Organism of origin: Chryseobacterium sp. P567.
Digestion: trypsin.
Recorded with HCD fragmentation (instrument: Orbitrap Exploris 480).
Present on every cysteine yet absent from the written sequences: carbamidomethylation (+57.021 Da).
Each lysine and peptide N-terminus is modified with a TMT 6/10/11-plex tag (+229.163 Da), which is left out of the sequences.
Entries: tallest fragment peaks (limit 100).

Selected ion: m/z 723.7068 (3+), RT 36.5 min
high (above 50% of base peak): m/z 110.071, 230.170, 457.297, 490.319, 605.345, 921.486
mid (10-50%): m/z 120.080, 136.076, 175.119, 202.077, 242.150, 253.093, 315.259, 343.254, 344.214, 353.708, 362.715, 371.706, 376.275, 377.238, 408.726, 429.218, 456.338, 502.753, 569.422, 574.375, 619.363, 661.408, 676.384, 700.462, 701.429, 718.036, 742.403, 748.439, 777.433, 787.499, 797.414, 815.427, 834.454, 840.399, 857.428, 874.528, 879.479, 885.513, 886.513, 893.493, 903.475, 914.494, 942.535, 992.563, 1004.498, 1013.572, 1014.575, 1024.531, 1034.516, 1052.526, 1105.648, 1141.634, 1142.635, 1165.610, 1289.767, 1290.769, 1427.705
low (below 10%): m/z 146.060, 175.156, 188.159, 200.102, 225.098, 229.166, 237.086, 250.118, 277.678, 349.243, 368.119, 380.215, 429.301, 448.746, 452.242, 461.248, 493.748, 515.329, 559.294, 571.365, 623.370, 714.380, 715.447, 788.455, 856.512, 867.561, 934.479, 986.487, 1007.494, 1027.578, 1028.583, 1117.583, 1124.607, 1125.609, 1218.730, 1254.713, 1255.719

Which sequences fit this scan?
FLEGTGSMIFDHDNK [high, 99%]

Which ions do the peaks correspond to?
* 110.07 = H immonium
* 120.08 = F immonium
* 230.17 = whole tag
* 349.24 = a1
* 368.12 = int(DHD)
* 371.71 = y4^2+
* 376.28 = y1
* 377.24 = b1
* 429.22 = y5^2+
* 490.32 = b2
* 493.75 = y6-18^2+
* 502.75 = y6^2+
* 559.29 = y7^2+
* 605.35 = y3
* 619.36 = b3
* 676.38 = b4
* 718.04 = precursor-17^3+
* 742.40 = y4
* 777.43 = b5
* 834.45 = b6
* 840.40 = b13^2+
* 857.43 = y5
* 893.49 = a7
* 903.48 = b7-18
* 921.49 = b7
* 986.49 = y6-18
* 1004.50 = y6
* 1024.53 = a8
* 1034.52 = b8-18
* 1052.53 = b8
* 1117.58 = y7
* 1165.61 = b9
* 1427.71 = b11

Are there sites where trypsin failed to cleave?
Missed sites: 0.